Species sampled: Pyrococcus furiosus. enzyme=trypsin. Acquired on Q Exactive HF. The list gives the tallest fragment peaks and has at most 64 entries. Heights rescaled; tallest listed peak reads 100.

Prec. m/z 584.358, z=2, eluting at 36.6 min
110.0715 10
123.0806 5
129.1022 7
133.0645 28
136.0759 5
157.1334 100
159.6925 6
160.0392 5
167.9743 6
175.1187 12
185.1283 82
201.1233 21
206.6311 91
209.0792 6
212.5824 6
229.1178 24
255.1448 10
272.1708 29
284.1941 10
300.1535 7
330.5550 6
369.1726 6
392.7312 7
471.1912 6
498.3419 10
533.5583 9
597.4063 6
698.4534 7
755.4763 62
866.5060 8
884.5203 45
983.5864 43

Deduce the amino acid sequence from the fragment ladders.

From precursor m/z 584.358 and charge 2+, the neutral mass comes to 1166.701 Da.

y-ion ladder, read starting at the C-terminus, from H2O plus a proton (19.018):
y1 175.1187: +156.1009 = R
y2 272.1708: +97.0521 = P
y4 498.3419: +226.1711 = maybe L/I + L/I
y5 597.4063: +99.0644 = V
y6 698.4534: +101.0471 = T
y7 755.4763: +57.0229 = G
y8 884.5203: +129.0440 = E
y9 983.5864: +99.0661 = V
From the last y ion to the intact peptide (MH+): 184.12 = maybe A + L/I; order not shown

b series, read from the N-terminus, beginning at a proton (1.007):
b2 185.1283: +184.1210 = maybe A + L/I; order not shown
b3 284.1941: +99.0658 = V

These steps get as far as <gap 184.1210>VEGTV<gap 226.1711>PR, leaving the gaps open.

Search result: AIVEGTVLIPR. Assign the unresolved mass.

Gap 184.1210 -> AI (184.121)
Gap 226.1711 -> LI (226.168)
The peptide's calculated mass is 1166.702 Da.

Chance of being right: 99%
Explained peaks: a2 = 157.1334, b2 = 185.1283, y7 = 755.4763, y8 = 884.5203, y9 = 983.5864, y2 = 272.1708, int. VE = 229.1178, int. TV = 201.1233, y1 = 175.1187, y2-NH3 = 255.1448, y4 = 498.3419, b3 = 284.1941, y8-H2O = 866.5060, y6 = 698.4534, y5 = 597.4063